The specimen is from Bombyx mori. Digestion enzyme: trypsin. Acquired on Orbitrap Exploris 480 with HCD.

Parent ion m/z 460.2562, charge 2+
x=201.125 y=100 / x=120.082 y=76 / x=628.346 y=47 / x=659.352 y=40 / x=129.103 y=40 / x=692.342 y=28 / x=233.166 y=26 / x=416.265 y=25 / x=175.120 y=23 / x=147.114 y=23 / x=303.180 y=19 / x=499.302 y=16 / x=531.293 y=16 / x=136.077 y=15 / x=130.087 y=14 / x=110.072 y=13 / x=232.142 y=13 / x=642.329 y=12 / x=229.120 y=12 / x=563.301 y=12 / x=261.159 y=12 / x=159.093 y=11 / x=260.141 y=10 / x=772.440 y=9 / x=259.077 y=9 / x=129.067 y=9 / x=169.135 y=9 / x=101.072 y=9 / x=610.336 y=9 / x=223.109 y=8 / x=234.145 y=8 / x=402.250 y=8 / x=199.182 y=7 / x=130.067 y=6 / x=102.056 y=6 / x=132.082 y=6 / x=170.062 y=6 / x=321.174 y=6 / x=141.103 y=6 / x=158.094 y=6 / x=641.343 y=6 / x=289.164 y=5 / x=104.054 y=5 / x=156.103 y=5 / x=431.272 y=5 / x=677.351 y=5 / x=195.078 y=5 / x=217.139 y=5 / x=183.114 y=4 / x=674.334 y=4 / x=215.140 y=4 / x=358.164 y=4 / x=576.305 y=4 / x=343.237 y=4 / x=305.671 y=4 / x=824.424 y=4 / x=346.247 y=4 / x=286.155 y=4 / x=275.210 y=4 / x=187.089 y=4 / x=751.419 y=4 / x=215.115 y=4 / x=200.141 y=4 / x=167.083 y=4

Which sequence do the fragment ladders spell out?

At charge 2+, a precursor m/z of 460.2562 gives a neutral mass of 918.498 Da.

y ions in order from the C-terminus, measured from water plus a proton (19.018):
y1 175.120: +156.102 = R
y2 289.164: +114.044 = N
y3 402.250: +113.086 = L/I
y4 531.293: +129.043 = E
y5 659.352: +128.059 = Q
y6 772.440: +113.088 = L/I
MH+ minus the last y ion: 147.07 = F

Result: FLQEINR, 918.492 Da (calculated). The steps do not tell L from I, so the letters chosen there are not shown by the ladders.

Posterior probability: 99%
Peak labels: 120.08 = imm. F; 659.35 = y5; 233.17 = a2; 175.12 = y1; 531.29 = y4; 642.33 = y5-NH3; 261.16 = b2; 772.44 = y6; 101.07 = imm. Q; 402.25 = y3; 102.06 = imm. E; 321.17 = y5-H2O^2+; 158.09 = y1-NH3; 641.34 = y5-H2O; 289.16 = y2
Probable co-eluting peptide: DIEM[+15.9949]LAGR (2+, m/z 460.73): 229.12 = b2; 232.14 = y2; 303.18 = y3; 358.16 = b3; 416.27 = y4; 563.30 = y5; 692.34 = y6